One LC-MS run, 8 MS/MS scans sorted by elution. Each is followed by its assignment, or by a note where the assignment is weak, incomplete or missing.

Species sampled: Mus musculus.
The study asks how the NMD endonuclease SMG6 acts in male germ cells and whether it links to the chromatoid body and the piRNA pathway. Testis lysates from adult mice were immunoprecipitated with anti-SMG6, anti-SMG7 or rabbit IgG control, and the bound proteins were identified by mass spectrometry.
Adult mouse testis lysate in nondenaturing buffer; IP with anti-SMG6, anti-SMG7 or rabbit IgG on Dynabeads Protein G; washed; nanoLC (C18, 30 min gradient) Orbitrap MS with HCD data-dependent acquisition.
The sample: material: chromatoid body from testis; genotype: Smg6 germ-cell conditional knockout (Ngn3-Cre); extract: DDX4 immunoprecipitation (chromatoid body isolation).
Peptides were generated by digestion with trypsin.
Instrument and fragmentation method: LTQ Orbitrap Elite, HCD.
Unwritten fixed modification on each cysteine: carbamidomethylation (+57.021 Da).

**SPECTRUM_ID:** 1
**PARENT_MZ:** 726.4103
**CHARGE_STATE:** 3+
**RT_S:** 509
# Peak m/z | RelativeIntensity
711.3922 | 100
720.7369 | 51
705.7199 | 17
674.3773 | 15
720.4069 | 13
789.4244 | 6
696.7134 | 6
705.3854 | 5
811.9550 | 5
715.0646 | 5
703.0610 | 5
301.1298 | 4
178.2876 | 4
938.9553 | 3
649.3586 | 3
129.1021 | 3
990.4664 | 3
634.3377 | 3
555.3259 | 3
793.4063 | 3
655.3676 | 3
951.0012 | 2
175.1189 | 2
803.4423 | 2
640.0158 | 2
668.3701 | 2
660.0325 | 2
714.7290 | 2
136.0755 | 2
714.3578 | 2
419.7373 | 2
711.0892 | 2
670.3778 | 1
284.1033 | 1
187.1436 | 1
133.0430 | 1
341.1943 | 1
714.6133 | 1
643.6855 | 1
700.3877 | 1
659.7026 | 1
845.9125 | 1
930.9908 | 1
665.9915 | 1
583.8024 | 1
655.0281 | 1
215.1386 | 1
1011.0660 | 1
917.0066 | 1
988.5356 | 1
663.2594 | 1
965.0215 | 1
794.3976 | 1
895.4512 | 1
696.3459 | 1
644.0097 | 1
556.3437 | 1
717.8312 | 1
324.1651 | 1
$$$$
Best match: LTPSRPSPLPHRPR(+28.03)GGGGGPR (very low) / LTPSRPSPLPHR(+28.03)PRGGGGGPR (very low)
Marked peaks for the leading candidate: y14-NH3++ 711.3922, precursor-NH3+++ 720.7369, precursor-H2O+++ 720.4069, y16++ 811.9550, b5 555.3259, y1 175.1189, y16-NH3++ 803.4423, y9++ 419.7373, b12++ 670.3778, a2 187.1436, internal PSR 341.1943, b2 215.1386

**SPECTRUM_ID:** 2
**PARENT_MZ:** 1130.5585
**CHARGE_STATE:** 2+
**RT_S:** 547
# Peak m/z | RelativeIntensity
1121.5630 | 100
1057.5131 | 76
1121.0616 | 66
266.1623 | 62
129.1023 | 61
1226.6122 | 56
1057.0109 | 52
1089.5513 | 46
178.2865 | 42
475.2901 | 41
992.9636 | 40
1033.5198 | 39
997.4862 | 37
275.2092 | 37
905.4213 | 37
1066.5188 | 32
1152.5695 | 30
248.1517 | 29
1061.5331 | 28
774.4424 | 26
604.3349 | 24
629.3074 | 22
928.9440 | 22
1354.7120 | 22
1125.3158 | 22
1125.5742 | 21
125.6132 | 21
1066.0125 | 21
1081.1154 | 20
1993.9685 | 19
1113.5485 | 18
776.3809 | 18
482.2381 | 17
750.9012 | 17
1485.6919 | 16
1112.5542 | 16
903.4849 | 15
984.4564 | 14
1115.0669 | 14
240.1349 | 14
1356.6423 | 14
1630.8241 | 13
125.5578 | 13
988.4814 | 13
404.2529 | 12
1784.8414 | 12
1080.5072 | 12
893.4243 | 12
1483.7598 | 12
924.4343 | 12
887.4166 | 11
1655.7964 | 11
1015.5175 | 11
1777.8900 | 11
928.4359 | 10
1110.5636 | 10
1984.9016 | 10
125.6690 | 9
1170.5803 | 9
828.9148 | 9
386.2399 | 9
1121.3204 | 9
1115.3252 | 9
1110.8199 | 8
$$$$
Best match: KHSEAKPYVCNVCHRAFR picked at isotope +1 (low)
Marked peaks: precursor-NH3++ 1121.5630, y17-NH3++ 1057.5131, precursor-H2O++ 1121.0616, b2 266.1623, y17-H2O++ 1057.0109, y16++ 997.4862, y17++ M+1 1066.5188, b2-H2O 248.1517, y17++ 1066.0125, y16 1993.9685, b4 482.2381, y16-H2O++ 988.4814, y14 1777.8900

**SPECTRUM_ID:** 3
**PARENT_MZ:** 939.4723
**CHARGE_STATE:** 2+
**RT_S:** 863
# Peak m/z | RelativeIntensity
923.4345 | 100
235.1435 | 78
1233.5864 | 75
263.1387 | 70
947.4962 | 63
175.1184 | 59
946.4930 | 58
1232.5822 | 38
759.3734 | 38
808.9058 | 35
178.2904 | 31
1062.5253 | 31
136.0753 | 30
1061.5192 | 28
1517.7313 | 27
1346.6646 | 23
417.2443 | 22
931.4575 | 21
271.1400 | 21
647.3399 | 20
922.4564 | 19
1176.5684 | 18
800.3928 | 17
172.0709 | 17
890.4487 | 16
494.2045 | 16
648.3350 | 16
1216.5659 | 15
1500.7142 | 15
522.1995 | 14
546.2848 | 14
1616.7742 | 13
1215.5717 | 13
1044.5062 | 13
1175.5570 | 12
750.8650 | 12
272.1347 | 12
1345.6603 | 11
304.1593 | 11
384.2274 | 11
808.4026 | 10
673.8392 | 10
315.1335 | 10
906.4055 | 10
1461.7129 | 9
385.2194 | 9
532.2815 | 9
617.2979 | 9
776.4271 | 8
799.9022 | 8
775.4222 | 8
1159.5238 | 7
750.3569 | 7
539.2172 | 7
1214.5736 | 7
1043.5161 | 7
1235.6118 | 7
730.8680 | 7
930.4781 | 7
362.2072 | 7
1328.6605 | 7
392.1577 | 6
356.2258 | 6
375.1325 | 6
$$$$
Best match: VYVGNLGNN(+0.98)GNKTELER (high)
Monoisotopic mass: 1876.9279 Da
Mass error: +1.1 ppm
Cleavages seen: 13 of 16
Protein match: Serine/arginine-rich splicing factor 3 (Srsf3, P84104)
Marked peaks: a2 235.1435, b2 263.1387, y8 M+1 947.4962, y1 175.1184, y8 946.4930, y11 1232.5822, y9 M+1 1062.5253, Y immonium 136.0753, y9 1061.5192, y3 417.2443, internal VGN 271.1400, y5 647.3399, b8-NH3 800.3928, internal GN 172.0709, y11-NH3 M+1 1216.5659, y4 546.2848, y11-NH3 1215.5717, y9-NH3 1044.5062, y10 1175.5570, y14-NH3++ M+1 750.8650, y12 1345.6603, y2 304.1593, y15++ 808.4026, b14 1461.7129, y15-NH3++ 799.9022, y6 775.4222, y14-NH3++ 750.3569, b12-NH3 1214.5736, y9-H2O 1043.5161, precursor-H2O++ 930.4781, b3 362.2072, y12-NH3 1328.6605

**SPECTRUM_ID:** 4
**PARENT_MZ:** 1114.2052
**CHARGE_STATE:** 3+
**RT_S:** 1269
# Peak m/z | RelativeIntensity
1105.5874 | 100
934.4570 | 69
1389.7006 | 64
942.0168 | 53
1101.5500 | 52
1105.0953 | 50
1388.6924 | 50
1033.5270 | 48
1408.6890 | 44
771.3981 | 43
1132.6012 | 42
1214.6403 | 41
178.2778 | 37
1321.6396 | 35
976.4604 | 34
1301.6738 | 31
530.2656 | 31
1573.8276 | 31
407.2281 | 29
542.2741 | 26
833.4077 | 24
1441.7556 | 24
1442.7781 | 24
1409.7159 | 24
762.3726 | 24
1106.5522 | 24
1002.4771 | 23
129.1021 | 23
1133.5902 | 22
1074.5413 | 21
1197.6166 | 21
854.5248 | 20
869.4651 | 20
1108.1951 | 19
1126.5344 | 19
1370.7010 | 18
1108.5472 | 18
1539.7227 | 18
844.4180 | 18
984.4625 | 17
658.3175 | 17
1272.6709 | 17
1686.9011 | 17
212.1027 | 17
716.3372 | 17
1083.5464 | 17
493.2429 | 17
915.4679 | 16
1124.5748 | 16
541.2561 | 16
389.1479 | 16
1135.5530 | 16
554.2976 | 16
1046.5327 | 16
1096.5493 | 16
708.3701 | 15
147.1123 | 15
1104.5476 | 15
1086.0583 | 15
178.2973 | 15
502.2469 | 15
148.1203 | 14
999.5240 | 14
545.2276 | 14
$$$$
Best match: RGSDELLSGSVLSSPNSNMSGMVVTANGNDSKK picked at isotope +2 (high)
Monoisotopic mass: 3337.5878 Da
Cleavages seen: 15 of 32
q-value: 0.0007
Protein match: Polypyrimidine tract-binding protein 2 (Ptbp2, Q91Z31)
Marked peaks: y9 934.4570, y14-H2O 1389.7006, b11 1101.5500, b14 1388.6924, y10 1033.5270, b7 771.3981, y11 1132.6012, b12 1214.6403, b13 1301.6738, b11-H2O++ 542.2741, y8 833.4077, y7 762.3726, b10 1002.4771, y1-H2O 129.1021, b12-NH3 1197.6166, b14-H2O 1370.7010, b10-H2O 984.4625, b6 658.3175, b11-H2O 1083.5464, b9 915.4679, y1 147.1123, b5 545.2276

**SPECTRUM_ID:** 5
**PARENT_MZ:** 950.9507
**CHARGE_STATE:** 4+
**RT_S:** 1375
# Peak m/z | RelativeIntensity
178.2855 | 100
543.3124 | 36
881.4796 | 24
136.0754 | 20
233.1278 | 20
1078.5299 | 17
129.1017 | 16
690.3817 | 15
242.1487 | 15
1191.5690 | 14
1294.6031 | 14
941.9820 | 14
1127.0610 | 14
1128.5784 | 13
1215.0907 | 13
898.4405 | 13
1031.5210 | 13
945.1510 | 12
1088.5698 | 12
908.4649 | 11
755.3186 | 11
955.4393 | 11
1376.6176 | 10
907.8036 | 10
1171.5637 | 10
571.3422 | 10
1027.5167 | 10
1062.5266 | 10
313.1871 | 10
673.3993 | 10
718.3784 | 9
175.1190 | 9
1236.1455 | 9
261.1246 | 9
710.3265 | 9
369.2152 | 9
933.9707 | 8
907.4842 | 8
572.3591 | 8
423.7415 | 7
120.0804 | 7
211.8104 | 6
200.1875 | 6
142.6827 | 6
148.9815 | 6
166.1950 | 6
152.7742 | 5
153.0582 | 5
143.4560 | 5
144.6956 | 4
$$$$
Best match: SRCFGFVTYSNVEEADAAMAASPHAVDGNTVELKR picked at isotope +1 (low)
Marked peaks: Y immonium 136.0754, y23++ 1191.5690, y22++ 1127.0610, b6 755.3186, b8 955.4393, b26-NH3++ 1376.6176, y21++ 1062.5266, y13++ 718.3784, y1 175.1190, y18++ 933.9707, F immonium 120.0804

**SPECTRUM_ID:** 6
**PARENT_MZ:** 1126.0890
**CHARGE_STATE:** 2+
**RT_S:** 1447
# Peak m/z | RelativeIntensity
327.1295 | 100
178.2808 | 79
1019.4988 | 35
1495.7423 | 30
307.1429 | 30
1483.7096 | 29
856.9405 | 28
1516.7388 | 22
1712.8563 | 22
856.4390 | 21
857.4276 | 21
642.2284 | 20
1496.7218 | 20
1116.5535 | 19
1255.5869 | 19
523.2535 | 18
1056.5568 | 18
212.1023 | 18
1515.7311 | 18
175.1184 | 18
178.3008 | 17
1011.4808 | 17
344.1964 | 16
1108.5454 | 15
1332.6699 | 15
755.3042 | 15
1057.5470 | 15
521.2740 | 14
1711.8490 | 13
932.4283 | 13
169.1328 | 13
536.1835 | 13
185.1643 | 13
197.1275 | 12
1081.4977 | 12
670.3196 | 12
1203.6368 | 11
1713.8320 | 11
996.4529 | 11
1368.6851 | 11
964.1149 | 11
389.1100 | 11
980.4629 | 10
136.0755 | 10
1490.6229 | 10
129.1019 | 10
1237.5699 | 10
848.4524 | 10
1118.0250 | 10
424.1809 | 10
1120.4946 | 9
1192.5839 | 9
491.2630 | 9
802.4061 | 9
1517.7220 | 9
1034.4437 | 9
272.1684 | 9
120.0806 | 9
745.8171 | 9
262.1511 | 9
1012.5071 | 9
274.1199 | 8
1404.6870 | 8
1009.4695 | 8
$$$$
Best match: VLPNDPVFLEPHEELTLCK picked at isotope +1 (high)
Monoisotopic mass: 2249.1402 Da
Cleavages seen: 7 of 18
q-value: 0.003
Protein match: Cyclin-H (Ccnh, Q61458)
Marked peaks: internal PND 327.1295, y17++ 1019.4988, y2 307.1429, b15-NH3++ 856.9405, y12 M+1 1516.7388, b15-NH3 1712.8563, y14++ 856.4390, precursor-H2O++ 1116.5535, y10 1255.5869, internal PNDPV 523.2535, y12 1515.7311, y8-H2O 1011.4808, internal PVF 344.1964, y9-H2O 1108.5454, y4 521.2740, y14 1711.8490, a2 185.1643, internal PNDPVF 670.3196, b11-H2O 1203.6368, y11 1368.6851, y1-H2O 129.1019, y10-H2O 1237.5699, internal PNDP 424.1809, F immonium 120.0806

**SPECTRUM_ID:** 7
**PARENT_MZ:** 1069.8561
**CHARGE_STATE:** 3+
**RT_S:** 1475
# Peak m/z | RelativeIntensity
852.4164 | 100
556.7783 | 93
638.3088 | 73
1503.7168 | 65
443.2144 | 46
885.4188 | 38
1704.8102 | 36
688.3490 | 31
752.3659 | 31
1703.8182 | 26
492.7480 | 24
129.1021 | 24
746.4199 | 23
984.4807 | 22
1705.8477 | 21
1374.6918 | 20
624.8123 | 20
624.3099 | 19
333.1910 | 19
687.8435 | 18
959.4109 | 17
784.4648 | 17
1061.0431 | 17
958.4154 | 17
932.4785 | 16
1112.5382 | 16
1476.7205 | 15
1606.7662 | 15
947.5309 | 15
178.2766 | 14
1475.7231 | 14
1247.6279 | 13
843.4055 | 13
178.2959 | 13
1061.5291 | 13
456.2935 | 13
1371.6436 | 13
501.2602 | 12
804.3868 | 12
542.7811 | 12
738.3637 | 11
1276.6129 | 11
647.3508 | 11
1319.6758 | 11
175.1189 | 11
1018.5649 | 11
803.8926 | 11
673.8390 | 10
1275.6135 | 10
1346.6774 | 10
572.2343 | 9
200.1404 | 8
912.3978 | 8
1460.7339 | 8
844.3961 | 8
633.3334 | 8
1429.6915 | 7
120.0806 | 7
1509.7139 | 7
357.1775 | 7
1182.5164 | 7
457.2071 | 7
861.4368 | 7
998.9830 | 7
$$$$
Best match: LRESFHDVQYVEPPFDDSIADVGKEWK picked at isotope +1 (very high)
Monoisotopic mass: 3205.5356 Da
Cleavages seen: 15 of 26
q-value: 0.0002
Marked peaks: y15++ 852.4164, b9++ 556.7783, b10++ 638.3088, b12 1503.7168, b7++ 443.2144, b7 885.4188, y15 M+1 1704.8102, b11++ M+1 688.3490, b12++ 752.3659, y15 1703.8182, b8++ 492.7480, y1-H2O 129.1021, y6 746.4199, b8 984.4807, b11 1374.6918, y11++ M+1 624.8123, y11++ 624.3099, y2 333.1910, b11++ 687.8435, y8 932.4785, b9 1112.5382, a12 M+1 1476.7205, y14 1606.7662, a12 1475.7231, y11 1247.6279, y15-H2O++ 843.4055, y14++ M+1 804.3868, b10 M+1 1276.6129, y5 647.3508, y14++ 803.8926, b10 1275.6135, a11 1346.6774, internal PPFDD 572.2343, b5 633.3334, F immonium 120.0806, y13 1509.7139, internal PPFD 457.2071, y7 861.4368

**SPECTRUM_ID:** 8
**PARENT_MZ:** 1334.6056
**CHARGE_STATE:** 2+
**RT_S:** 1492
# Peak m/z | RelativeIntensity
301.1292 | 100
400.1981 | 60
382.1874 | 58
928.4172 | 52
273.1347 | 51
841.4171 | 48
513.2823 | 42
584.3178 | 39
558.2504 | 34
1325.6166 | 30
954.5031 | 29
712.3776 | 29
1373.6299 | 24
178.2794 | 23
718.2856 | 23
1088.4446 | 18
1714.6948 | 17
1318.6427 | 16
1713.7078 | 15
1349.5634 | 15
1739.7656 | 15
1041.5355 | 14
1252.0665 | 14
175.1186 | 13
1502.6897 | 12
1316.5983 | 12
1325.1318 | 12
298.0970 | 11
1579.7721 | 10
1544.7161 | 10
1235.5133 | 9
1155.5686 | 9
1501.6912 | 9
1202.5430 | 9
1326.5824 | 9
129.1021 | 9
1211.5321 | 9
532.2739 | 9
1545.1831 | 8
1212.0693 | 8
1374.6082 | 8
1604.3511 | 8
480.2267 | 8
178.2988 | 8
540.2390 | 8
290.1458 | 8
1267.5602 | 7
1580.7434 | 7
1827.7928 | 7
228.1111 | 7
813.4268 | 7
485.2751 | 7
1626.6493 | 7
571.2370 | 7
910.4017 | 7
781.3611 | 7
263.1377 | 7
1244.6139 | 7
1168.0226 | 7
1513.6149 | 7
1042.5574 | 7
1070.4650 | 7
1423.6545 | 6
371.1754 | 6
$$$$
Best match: HYVLAQEISNYNFCPLCHSSVE picked at isotope +1 (very high)
Monoisotopic mass: 2666.1894 Da
Cleavages seen: 15 of 21
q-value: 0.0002
Protein match: WD repeat-containing protein 35 (Wdr35, Q8BND3)
Marked peaks: b2 301.1292, b3 400.1981, b3-H2O 382.1874, y8 928.4172, a2 273.1347, b7 841.4171, b4 513.2823, b5 584.3178, y5 558.2504, b8 954.5031, b6 712.3776, y6 718.2856, y9 1088.4446, b11 1318.6427, y14 1713.7078, y11 1349.5634, b14 1739.7656, b9 1041.5355, b21-NH3++ 1252.0665, internal CH 298.0970, b13 1579.7721, y10 1235.5133, b10 1155.5686, b20-NH3++ 1202.5430, y5-H2O 540.2390, a7 813.4268, y13 1626.6493, y8-H2O 910.4017, internal YV 263.1377, internal CPL 371.1754